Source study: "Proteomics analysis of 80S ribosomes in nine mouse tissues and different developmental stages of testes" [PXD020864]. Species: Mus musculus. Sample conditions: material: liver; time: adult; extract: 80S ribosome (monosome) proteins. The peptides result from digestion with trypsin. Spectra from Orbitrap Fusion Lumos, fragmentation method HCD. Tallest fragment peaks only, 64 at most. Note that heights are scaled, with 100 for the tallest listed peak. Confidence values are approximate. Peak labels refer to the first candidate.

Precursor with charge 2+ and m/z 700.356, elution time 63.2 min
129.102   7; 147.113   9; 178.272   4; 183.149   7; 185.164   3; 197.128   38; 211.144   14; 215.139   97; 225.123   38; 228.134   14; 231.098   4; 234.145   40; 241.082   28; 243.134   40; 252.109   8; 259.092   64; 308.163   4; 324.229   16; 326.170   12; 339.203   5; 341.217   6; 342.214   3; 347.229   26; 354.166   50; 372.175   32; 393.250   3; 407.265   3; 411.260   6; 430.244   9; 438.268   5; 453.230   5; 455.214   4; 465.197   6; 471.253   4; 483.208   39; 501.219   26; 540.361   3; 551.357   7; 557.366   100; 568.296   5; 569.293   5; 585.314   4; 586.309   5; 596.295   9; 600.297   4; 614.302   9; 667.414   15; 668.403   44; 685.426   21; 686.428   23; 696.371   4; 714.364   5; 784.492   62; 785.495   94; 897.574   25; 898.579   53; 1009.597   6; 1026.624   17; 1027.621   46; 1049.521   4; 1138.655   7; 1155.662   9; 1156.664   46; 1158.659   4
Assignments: -
ID: not identified
Observed mass: 1398.697 Da